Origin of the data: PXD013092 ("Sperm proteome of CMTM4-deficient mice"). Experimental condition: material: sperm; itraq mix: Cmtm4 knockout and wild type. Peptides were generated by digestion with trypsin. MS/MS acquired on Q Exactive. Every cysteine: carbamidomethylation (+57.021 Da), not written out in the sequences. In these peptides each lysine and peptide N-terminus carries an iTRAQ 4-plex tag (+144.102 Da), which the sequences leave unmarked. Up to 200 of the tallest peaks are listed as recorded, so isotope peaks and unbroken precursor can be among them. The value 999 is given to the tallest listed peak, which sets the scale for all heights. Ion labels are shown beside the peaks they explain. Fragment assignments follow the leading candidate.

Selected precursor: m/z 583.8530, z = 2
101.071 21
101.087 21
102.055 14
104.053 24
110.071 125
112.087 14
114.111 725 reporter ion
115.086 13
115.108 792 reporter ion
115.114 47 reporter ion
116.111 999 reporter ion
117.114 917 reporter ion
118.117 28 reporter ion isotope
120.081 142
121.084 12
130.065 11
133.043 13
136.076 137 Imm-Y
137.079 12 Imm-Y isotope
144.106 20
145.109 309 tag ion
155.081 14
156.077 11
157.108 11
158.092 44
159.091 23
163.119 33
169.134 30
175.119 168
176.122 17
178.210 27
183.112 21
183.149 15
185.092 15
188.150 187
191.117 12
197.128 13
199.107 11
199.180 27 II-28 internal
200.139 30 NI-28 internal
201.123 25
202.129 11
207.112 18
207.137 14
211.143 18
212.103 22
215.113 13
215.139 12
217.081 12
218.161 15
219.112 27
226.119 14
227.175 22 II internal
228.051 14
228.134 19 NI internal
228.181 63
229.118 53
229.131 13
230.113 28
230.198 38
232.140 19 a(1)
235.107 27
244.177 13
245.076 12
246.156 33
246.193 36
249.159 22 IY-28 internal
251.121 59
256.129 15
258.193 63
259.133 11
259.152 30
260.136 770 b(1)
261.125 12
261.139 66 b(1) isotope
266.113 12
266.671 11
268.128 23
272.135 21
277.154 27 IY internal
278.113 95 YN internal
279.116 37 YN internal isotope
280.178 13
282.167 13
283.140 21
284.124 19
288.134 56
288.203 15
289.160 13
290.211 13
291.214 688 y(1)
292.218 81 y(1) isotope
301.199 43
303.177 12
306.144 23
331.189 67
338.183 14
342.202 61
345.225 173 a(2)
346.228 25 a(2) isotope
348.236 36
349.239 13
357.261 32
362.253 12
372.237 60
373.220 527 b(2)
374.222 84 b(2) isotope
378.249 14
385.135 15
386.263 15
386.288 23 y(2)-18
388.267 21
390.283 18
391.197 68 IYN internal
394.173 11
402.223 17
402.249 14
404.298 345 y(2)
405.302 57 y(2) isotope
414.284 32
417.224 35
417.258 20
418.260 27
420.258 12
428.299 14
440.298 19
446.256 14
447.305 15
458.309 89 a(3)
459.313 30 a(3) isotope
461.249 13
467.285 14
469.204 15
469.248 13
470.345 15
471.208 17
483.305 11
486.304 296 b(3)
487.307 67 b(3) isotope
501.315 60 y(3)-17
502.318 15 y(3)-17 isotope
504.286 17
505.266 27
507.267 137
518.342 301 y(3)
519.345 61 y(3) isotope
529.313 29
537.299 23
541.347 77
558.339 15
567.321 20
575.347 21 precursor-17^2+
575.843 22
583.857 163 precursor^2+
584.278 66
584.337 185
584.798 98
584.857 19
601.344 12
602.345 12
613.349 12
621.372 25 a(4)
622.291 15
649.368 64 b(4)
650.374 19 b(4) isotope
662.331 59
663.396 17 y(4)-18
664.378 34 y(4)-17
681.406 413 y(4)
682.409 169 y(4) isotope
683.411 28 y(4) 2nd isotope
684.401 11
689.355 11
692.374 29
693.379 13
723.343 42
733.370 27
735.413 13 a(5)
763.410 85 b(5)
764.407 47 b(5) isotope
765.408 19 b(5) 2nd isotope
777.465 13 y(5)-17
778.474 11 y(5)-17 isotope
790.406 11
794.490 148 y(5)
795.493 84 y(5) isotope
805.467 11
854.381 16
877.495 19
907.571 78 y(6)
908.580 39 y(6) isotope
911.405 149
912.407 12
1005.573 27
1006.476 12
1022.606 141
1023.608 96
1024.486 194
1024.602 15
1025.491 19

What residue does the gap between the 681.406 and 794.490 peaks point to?
The spacing of 113.084 matches leucine or isoleucine (L/I), whose residue mass is 113.084.

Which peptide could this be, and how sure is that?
{"DIIYNIK": 0.99}

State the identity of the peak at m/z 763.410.
m/z 763.410 corresponds to b(5), i.e. the first 5 residues (DIIYN), charge 1+.

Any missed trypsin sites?
No missed sites.